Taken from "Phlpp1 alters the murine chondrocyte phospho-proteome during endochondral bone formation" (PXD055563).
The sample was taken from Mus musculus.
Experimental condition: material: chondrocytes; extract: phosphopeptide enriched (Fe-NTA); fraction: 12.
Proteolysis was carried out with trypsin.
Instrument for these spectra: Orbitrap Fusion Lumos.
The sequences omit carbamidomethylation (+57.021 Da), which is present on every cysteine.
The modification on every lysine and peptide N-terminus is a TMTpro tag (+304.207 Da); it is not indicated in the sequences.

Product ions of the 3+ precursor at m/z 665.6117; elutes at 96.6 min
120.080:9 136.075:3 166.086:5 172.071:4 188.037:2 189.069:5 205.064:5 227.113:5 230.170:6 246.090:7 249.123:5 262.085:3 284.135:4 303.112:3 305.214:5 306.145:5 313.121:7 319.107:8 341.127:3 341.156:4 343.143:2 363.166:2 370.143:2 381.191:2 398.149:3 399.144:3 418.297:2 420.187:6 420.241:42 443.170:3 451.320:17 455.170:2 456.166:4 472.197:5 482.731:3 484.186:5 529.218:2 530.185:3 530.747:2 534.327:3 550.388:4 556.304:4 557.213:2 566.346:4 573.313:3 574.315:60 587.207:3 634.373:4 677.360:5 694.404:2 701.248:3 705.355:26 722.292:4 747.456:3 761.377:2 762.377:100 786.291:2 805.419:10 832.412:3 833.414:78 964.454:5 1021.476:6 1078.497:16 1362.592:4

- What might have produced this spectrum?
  {"DPGMGAMGGMGGGMGGGM[Oxidation]F": "very high, 99%"}

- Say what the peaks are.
  imm F at 120.080, y1 at 166.086, int. GGG at 172.071, int. GM at 189.069, int. GM[Oxidation] at 205.064, int. GMG at 246.090, y2-CH4SO at 249.123, int. GGM[Oxidation] at 262.085, int. GGMG at 303.112, intact tag at 305.214, y3-CH4SO at 306.145, y2 at 313.121, int. GGGM[Oxidation] at 319.107, int. PGMG at 343.143, y4-CH4SO at 363.166, y3 at 370.143, y5-CH4SO at 420.187, b1 at 420.241, y5 at 484.186, b3-H2O at 556.304, b3 at 574.315, a4 at 677.360, b4 at 705.355, y9-CH4SO at 722.292, b5 at 762.377, y9 at 786.291, a6 at 805.419, b6 at 833.414, b7 at 964.454, b8 at 1021.476, b9 at 1078.497, b13-H2O at 1362.592

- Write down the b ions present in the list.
  b1, b3, b4, b5, b6, b7, b8 and b9.

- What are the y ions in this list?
  y1, y2, y3, y5 and y9.